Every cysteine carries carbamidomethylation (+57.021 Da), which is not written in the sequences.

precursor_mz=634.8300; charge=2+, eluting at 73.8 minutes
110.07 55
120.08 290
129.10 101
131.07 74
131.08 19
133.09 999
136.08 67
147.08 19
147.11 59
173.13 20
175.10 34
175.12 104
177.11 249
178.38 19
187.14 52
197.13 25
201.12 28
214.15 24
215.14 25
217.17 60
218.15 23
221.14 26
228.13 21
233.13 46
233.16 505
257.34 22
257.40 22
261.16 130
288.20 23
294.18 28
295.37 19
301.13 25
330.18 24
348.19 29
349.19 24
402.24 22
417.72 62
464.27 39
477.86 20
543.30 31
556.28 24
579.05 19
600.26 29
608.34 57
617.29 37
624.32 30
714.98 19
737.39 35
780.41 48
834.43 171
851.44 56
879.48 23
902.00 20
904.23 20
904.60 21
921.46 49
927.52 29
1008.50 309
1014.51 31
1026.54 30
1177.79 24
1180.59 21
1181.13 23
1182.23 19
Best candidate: FISSPEGGSLFK [99%]
PTMs: none
Theoretical neutral mass: 1267.6449 Da
Mass error: +0.5 ppm
Cleavages seen: 6 of 11
Source protein: assimilatory sulfite reductase (NADPH) (A0A0F7SGE2)
Peaks accounted for:
  147.11 y_1
  294.18 y_2
  608.34 y_6
  834.43 y_8
  417.72 y_8(2+)
  921.46 y_9
  1008.50 y_10
  261.16 b_2
  348.19 b_3
  129.10 y_1-H2O
  330.18 b_3-H2O
  233.16 a_2
  120.08 imm. F

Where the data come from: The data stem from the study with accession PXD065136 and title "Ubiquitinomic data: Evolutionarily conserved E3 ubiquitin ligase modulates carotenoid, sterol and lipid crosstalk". The biological material was derived from Phaffia rhodozyma. Sample conditions: strain: CBS 6938; genotype: wild type; material: cells; time: 12 h culture; extract: K-ε-GG ubiquitin remnant peptide enrichment. Enzymatic digestion was performed using trypsin. The measurements used Q Exactive HF-X as the mass spectrometer and HCD for fragmentation.